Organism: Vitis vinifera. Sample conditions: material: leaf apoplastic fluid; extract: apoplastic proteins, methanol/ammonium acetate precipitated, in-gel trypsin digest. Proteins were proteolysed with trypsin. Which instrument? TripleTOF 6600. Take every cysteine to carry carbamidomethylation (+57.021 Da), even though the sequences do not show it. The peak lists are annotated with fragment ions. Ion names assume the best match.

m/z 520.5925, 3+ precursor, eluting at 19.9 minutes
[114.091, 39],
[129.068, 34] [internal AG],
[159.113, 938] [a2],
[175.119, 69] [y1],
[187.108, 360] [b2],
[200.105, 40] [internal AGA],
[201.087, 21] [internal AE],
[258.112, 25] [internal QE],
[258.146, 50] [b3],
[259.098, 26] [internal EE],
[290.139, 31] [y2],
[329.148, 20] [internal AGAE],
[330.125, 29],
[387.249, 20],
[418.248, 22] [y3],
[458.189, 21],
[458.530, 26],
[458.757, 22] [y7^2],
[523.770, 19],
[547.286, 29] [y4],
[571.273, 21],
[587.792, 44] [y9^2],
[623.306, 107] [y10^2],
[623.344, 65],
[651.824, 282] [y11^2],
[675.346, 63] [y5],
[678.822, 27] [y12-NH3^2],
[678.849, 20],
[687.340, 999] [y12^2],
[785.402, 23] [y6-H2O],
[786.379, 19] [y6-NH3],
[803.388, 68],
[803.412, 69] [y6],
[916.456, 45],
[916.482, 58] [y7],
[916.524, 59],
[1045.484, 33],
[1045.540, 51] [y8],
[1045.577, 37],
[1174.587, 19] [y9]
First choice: SVAGAEELQQEKDR
Conf.: almost certain
Runners-up: none
Mods: none | Formula: C63H106N20O26 | Calculated mass: 1558.7587 Da | Mass error: -1.9 ppm | Cleavages seen: 12 of 13 | Neutral mass: 1558.756 Da | Cleavage: one end was not made by the enzyme | Order not fixed by the main ion series: S1-V2